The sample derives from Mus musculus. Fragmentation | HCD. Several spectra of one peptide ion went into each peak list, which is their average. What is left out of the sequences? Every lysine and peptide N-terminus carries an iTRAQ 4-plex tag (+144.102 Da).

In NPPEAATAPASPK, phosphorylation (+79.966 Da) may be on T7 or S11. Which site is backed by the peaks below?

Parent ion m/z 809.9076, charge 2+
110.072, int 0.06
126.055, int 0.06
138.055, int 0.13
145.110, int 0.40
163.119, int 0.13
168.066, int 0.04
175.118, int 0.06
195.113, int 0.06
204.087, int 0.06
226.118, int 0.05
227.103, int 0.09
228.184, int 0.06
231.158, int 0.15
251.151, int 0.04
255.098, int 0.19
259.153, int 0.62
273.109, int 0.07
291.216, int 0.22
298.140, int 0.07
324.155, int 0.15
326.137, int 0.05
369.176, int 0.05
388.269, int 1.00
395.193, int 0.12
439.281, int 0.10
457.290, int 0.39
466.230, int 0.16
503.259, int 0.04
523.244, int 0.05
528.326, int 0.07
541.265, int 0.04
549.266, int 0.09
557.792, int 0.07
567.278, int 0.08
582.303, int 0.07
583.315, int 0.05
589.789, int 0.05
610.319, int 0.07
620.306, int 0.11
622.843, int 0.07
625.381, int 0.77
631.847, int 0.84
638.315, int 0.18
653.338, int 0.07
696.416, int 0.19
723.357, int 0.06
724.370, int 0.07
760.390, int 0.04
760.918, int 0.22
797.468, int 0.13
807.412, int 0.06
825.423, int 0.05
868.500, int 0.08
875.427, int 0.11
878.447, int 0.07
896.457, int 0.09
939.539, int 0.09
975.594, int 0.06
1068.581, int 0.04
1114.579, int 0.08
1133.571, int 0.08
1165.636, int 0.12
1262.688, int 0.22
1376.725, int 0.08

The modified site is S11, giving NPPEAATAPAS(+79.97)PK. Judged by y(5) at 723.357, b(7) at 825.423 and b(8) at 896.457, the fit is to S11 and not to T7.

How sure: confident, 99%
Ion assignments: y(1) (291.216), y(2) (388.269), y(5) (723.357), b(1) (259.153), b(4) (582.303), b(5) (653.338), b(6) (724.370), b(7) (825.423), b(8) (896.457), y(3)-H3PO4 (457.290), y(4)-H3PO4 (528.326), y(5)-H3PO4 (625.381), y(6)-H3PO4 (696.416), y(7)-H3PO4 (797.468), y(8)-H3PO4 (868.500), y(9)-H3PO4 (939.539), y(10)-H3PO4 (1068.581), y(11)-H3PO4 (1165.636), y(11)-H3PO4^2+ (583.315), y(12)-H3PO4 (1262.688), y(12)-H3PO4^2+ (631.847), b(7)-H2O (807.412), b(8)-H2O (878.447), b(11)-H3PO4 (1133.571), a(1) (231.158), parent-H3PO4^2+ (760.918), internal PP (195.113), internal PE (227.103), internal PEA (298.140), internal PPE (324.155), internal PEAA (369.176), internal PPEA (395.193), internal PPEAA (466.230), internal PEAATA (541.265), internal PPEAAT (567.278), tag ion (145.110)